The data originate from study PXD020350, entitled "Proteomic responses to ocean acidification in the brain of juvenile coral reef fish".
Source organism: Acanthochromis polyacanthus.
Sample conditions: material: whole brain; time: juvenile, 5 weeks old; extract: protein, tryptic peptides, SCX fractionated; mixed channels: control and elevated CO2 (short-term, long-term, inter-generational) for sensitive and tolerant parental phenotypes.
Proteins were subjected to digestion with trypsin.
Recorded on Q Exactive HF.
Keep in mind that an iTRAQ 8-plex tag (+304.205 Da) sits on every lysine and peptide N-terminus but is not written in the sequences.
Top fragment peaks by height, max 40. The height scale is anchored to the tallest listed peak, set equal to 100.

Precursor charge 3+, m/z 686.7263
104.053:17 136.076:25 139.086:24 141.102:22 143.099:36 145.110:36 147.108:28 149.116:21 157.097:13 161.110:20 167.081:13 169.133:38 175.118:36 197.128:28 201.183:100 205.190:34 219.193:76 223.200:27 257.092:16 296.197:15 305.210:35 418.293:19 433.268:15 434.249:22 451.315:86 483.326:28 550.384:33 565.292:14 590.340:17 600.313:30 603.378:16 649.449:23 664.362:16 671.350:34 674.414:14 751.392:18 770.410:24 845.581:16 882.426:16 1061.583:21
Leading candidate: EMVSMPSFPVVVK - confident
Formula: C80[13C]14H156N20[15N]2O24S2
Calculated mass: 2057.1515 Da
Explained intensity: 28%
Bond coverage: 9 of 12
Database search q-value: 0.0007
Protein's organism: Acanthochromis polyacanthus
Order not shown by the fragments: P6-F8, P9-V10
Interpreted peaks:
- Imm-M, 104.053
- int PVV, 296.197
- tag ion, 305.210
- b1+, 434.249
- y1+, 451.315
- y2+, 550.384
- b2+, 565.292
- y3+, 649.449
- b3+, 664.362
- b4+, 751.392
- y5+, 845.581
- b5+, 882.426